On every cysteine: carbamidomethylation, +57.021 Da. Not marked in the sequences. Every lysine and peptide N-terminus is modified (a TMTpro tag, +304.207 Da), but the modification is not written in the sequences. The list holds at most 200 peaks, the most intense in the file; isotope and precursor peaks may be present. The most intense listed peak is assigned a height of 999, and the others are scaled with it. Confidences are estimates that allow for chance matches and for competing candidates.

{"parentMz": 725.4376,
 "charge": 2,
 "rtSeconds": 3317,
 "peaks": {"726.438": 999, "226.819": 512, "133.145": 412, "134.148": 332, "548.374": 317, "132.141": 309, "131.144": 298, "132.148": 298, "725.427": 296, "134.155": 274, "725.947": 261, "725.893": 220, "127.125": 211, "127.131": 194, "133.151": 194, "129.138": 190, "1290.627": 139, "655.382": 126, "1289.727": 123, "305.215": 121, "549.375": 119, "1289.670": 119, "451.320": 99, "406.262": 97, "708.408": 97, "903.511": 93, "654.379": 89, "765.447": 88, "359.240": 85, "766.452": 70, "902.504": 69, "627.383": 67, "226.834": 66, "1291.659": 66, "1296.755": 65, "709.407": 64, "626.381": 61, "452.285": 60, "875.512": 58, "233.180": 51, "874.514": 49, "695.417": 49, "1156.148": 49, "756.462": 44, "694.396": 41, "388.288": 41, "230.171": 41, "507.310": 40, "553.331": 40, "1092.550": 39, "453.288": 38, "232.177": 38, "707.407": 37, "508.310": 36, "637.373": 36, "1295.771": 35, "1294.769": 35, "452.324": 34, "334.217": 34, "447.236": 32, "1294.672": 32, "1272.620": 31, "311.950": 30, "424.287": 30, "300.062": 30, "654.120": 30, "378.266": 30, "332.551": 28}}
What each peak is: reporter at 127.125 | reporter at 127.131 | reporter at 129.138 | reporter at 131.144 | reporter at 132.141 | reporter at 132.148 | reporter at 133.145 | reporter at 133.151 | reporter at 134.148 | reporter at 134.155 | tag ion at 305.215 | a1 at 424.287 | y1 at 451.320 | b1 at 452.285 | y1 M+1 at 452.324 | b1 M+1 at 453.288 | y2 at 548.374 | y2 M+1 at 549.375 | y4 at 756.462 | b4 at 765.447 | b4 M+1 at 766.452 | a5 at 874.514 | b5 at 902.504
Candidate: FLEAHPK
Conf.: near certain
Modifications: only the fixed ones | Monoisotopic mass: 1448.8637 Da | Mass error: -2.1 ppm | Intensity explained: 46% | Cleavages seen: 5 of 6 | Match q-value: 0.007 | Source protein: Cys/Met metabolism lyase (PLP-dependent) (Bd1386, Q6MN74) | Residues: 298-304 | Observed mass: 1448.861 Da | Residues whose order the peaks leave open: L2-E3

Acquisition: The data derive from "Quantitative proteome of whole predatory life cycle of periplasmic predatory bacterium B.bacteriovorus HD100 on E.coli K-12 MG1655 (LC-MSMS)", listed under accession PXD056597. Source species: Bdellovibrio bacteriovorus HD100. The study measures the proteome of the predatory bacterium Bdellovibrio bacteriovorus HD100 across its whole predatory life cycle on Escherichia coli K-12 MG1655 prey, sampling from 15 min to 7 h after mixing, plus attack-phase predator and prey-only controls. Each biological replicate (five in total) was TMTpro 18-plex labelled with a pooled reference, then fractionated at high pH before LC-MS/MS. Recorded for this sample: strain: HD100 and K-12 MG1655; material: cell pellet; genotype: wild type; medium: Ca/HEPES buffer. Digestion was done with trypsin. Source instrument: Orbitrap Fusion Lumos.